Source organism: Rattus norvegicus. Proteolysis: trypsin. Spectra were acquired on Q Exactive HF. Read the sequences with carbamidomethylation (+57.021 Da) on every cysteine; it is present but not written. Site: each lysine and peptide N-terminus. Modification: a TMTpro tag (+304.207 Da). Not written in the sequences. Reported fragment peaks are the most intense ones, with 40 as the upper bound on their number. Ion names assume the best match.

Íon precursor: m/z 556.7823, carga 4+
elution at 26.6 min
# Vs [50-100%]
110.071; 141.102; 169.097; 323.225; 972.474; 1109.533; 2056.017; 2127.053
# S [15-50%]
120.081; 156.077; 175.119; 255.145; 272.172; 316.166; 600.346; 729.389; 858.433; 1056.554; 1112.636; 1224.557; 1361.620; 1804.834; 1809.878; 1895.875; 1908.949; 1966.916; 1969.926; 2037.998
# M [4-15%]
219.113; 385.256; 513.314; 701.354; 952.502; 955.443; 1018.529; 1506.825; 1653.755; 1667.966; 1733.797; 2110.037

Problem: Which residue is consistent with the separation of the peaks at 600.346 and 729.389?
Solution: They sit 129.043 apart, and that matches glutamate (E) (residue mass 129.043).

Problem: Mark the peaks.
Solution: 110.071 (immonium H), 120.081 (immonium F), 175.119 (y1), 219.113 (int AF), 255.145 (y2-NH3), 272.172 (y2), 385.256 (y3), 513.314 (y4), 600.346 (y5), 729.389 (y6), 858.433 (y7), 955.443 (y8-NH3), 972.474 (y8), 1109.533 (y9), 1224.557 (y10), 1361.620 (y11), 1733.797 (y15-H2O), 1804.834 (y16-H2O)

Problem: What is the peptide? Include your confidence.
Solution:
- PAFVGSHDHNEESQLPR 0.99

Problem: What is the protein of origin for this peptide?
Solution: Dickkopf WNT signaling pathway inhibitor 3 (Dkk3, A0ABK0L6Y5), residues 286 to 302; it is shared, with other genes numbering 1.

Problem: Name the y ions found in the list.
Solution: y1, y2, y3, y4, y5, y6, y7, y8, y9, y10 and y11.

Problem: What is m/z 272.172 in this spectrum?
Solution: m/z 272.172 is identified as y2, representing the last 2 residues (PR), charge 1+.